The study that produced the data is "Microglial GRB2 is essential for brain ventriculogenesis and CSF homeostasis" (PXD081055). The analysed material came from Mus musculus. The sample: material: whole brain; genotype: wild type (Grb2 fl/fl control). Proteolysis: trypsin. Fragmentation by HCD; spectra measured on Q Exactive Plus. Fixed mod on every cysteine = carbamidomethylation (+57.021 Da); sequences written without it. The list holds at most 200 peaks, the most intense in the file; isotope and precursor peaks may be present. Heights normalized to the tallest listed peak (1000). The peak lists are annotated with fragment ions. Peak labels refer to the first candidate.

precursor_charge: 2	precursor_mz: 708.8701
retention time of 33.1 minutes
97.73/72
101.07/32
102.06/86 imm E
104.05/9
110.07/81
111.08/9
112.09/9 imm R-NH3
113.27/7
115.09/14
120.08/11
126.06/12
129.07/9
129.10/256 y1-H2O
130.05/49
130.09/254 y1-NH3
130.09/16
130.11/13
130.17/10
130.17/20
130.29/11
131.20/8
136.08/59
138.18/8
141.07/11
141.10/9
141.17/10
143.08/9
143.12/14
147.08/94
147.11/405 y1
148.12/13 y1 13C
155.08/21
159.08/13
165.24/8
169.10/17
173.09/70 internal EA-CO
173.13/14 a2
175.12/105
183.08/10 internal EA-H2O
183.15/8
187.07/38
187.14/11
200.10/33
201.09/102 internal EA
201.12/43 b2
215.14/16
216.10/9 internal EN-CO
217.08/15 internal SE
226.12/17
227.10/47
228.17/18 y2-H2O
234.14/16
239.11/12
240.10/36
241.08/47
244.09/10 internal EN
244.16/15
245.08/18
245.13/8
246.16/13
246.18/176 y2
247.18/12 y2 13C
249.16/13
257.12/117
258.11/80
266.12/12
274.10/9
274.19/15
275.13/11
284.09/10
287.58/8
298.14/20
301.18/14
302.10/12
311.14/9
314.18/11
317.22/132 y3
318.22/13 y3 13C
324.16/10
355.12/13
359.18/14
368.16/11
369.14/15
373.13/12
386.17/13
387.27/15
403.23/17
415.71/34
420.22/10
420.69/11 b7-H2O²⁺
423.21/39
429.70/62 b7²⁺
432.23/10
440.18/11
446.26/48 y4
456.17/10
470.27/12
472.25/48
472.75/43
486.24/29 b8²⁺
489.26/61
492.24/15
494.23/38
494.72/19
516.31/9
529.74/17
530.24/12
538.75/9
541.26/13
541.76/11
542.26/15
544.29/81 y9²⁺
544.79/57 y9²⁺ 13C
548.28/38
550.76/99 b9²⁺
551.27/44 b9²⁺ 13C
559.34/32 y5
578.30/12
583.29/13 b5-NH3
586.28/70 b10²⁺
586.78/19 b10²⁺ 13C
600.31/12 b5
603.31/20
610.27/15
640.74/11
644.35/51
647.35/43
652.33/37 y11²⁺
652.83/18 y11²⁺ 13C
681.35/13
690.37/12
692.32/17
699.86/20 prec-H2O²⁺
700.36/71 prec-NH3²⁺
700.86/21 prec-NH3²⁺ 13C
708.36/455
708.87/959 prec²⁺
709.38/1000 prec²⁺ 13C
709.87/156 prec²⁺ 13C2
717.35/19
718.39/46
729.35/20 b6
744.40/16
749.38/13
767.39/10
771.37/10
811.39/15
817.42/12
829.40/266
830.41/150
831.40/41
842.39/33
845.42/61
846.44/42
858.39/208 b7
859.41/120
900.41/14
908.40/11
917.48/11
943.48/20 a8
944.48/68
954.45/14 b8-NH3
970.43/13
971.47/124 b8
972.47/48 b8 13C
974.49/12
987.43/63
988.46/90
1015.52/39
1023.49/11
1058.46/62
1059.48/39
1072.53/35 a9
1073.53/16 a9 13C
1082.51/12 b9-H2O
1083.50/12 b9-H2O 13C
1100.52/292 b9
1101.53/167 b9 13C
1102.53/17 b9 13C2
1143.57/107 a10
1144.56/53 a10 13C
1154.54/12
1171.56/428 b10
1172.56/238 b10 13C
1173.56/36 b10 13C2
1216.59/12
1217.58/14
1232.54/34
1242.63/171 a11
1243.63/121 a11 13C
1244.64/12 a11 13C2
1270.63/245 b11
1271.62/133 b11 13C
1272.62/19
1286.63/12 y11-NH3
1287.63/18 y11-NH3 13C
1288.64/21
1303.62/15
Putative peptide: ISENREEIEAVK
Confidence: 99%
Backbone bonds with an ion: 10 of 11
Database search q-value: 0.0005
From protein: Guanine deaminase (Gda, Q9R111)
Location: 241-252
Taxon: Mus musculus
Precursor neutral mass: 1415.726 Da
Peptide ends: one end was not made by the enzyme